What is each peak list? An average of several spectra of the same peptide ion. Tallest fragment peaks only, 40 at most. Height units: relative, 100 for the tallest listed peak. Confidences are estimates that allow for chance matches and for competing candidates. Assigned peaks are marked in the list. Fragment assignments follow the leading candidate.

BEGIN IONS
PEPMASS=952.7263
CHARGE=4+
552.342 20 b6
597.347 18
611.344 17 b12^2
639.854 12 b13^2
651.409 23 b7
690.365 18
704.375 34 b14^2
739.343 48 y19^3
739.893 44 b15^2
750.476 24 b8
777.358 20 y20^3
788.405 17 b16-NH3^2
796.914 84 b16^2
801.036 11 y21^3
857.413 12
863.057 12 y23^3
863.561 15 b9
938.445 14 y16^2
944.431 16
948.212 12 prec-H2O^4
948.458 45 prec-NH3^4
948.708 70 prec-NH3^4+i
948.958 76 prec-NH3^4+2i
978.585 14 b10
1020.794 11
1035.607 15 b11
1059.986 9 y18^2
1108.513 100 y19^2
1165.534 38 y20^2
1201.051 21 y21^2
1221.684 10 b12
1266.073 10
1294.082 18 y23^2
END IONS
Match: GKPVAVVVLDGWGEANPDQYNC(cam)IHVAQTPVMDSLK - 90%
Mods: carbamidomethylation on C22 | Molecular formula: C168H263N45O52S2 | Matched intensity: 91%

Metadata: This sample is of Zea mays origin. The technique used to fragment the peptides was CID.